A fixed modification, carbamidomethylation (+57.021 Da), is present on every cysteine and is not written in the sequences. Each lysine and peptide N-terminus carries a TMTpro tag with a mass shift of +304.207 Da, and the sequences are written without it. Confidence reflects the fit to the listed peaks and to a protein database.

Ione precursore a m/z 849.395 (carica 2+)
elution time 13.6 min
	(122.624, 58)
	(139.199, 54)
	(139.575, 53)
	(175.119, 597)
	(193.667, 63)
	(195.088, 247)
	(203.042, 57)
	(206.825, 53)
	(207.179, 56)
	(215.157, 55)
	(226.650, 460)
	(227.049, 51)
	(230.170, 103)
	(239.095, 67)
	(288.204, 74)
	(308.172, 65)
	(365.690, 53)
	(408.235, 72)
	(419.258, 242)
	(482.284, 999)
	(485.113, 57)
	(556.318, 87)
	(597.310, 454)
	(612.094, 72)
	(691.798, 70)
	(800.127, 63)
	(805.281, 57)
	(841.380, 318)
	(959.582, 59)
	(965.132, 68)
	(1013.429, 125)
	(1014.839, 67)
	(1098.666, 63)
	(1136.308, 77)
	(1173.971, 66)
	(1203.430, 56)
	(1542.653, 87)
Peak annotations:
175.119: y1
288.204: y2
482.284: y4
597.310: y5
841.380: y7
1013.429: y9
419.258: b1
556.318: b2
408.235: y3-NH3
195.088: internal GH
308.172: internal GHI
Proposed peptide: NHEGDEDDGHIR - firm
Elemental formula: C62[13C]7H105N21[15N]2O27; Bonds covered: 8 of 11; Protein: E3 ubiquitin-protein ligase CHIP (Stub1, A6HD62); Residues the ladder does not order: G4-D5, E6-D7, G9-H10

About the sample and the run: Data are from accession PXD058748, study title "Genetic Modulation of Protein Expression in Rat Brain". Organism(s): Rattus norvegicus. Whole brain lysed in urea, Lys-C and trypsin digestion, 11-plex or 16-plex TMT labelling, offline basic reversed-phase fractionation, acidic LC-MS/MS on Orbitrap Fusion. Conditions of this sample: material: whole brain. Protease used: trypsin. Note that the data were acquired on Orbitrap Fusion with HCD fragmentation.